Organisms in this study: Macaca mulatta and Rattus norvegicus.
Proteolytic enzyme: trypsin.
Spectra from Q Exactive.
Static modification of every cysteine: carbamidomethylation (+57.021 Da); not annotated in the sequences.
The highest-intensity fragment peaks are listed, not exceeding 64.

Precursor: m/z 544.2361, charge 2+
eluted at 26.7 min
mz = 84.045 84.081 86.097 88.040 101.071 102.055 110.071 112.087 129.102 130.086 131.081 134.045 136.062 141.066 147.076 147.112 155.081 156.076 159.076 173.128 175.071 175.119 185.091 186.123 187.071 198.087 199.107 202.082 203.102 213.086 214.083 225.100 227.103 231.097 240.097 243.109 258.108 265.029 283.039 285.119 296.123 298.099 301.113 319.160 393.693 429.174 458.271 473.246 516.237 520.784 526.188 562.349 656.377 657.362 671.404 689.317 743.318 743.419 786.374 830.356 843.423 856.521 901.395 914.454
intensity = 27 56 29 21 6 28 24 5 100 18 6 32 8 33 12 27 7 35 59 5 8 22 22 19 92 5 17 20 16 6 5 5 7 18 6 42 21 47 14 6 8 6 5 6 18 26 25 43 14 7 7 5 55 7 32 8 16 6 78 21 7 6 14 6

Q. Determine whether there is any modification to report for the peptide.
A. No.

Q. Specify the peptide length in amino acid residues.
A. Its length is 11 residues.

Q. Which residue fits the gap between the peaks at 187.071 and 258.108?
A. The gap is 71.037, which matches alanine (A), residue mass 71.037.

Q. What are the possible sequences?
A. GEASSLNGESH
Confidence: 99%

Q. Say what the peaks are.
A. 84.045 -> immonium E-H2O; 86.097 -> immonium L/I; 102.055 -> immonium E; 110.071 -> immonium H; 156.076 -> y1; 159.076 -> a2; 187.071 -> b2; 225.100 -> y2-H2O; 240.097 -> b3-H2O; 243.109 -> y2; 258.108 -> b3; 301.113 -> int. NGE; 429.174 -> y4; 526.188 -> y5-NH3; 743.318 -> y7; 830.356 -> y8; 901.395 -> y9

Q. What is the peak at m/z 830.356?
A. m/z 830.356, ion y8, the last 8 residues (SSLNGESH), charge 1+.

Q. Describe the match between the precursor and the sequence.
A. Against the calculated m/z of 544.2362, the error is -0.1 ppm.

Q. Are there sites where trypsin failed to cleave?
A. None were missed.